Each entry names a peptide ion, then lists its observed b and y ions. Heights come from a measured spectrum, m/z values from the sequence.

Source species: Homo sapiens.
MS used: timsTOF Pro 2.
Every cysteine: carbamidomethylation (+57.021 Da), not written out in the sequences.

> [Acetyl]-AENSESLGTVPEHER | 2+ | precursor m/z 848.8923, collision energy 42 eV
357.140 (Intensität 68) b3
444.173 (Intensität 52) b4
660.247 (Intensität 100) b6
667.316 (Intensität 76) y5
766.384 (Intensität 26) y6
830.353 (Intensität 50) b8
867.432 (Intensität 82) y7
924.453 (Intensität 71) y8
931.400 (Intensität 96) b9
1037.537 (Intensität 45) y9
1124.569 (Intensität 50) y10
1253.612 (Intensität 55) y11
1340.644 (Intensität 55) y12

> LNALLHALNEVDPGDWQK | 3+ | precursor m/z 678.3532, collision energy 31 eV
299.171 (Intensität 69) b3
365.680 (Intensität 60) y6++
423.193 (Intensität 34) y7++
461.251 (Intensität 65) y3
480.785 (Intensität 49) b9++
545.306 (Intensität 59) b10++
576.278 (Intensität 70) y4
633.299 (Intensität 46) y5
652.354 (Intensität 6) b12++
662.398 (Intensität 23) b6
730.352 (Intensität 100) y6
733.436 (Intensität 57) b7
811.402 (Intensität 51) y14++
845.379 (Intensität 41) y7
846.520 (Intensität 43) b8
903.463 (Intensität 36) y16++
944.447 (Intensität 29) y8
960.484 (Intensität 62) y17++
960.562 (Intensität 47) b9
1073.490 (Intensität 39) y9
1089.605 (Intensität 26) b10
1188.674 (Intensität 31) b11
1300.617 (Intensität 27) y11

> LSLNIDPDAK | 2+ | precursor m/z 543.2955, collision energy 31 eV
218.150 (Intensität 2) y2
314.207 (Intensität 8) b3
333.177 (Intensität 10) y3
428.250 (Intensität 17) b4
430.230 (Intensität 100) y4
541.334 (Intensität 6) b5
545.257 (Intensität 44) y5
656.361 (Intensität 7) b6
658.341 (Intensität 37) y6
753.414 (Intensität 5) b7
772.384 (Intensität 70) y7
868.441 (Intensität 3) b8
885.468 (Intensität 36) y8
939.478 (Intensität 2) b9
972.500 (Intensität 28) y9